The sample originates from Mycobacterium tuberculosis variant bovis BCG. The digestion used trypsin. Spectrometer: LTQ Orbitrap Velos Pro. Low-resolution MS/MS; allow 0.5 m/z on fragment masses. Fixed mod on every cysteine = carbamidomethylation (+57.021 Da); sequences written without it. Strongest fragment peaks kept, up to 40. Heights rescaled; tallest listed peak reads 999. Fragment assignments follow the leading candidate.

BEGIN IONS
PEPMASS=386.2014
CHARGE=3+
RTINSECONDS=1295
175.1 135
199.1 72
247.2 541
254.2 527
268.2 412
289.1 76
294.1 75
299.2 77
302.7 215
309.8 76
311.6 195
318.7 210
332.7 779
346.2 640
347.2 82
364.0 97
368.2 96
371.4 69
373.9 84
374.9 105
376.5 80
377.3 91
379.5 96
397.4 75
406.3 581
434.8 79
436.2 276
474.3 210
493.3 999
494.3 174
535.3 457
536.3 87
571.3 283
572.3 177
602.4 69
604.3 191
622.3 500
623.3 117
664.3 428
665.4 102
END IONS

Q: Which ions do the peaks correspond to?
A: 175.1 [y1 +R], 289.1 [y2 +N], 346.2 [y3 +G], 493.3 [y4 +F], 247.2 [y4^2], 622.3 [y5 +E], 311.6 [y5^2], 436.2 [b4], 535.3 [b5 +V], 268.2 [b5^2], 664.3 [b6 +E], 332.7 [b6^2], 406.3 [b7^2 +F], 434.8 [b8^2 +G], 604.3 [y5-H2O], 302.7 [y5-H2O^2], 494.3 [y4 M+1], 536.3 [b5 M+1], 623.3 [y5 M+1], 665.4 [b6 M+1]

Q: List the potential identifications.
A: VHQAVEFGNR (99%)

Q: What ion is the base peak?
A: m/z 493.3, ion y4, the last 4 residues (FGNR), charge 1+.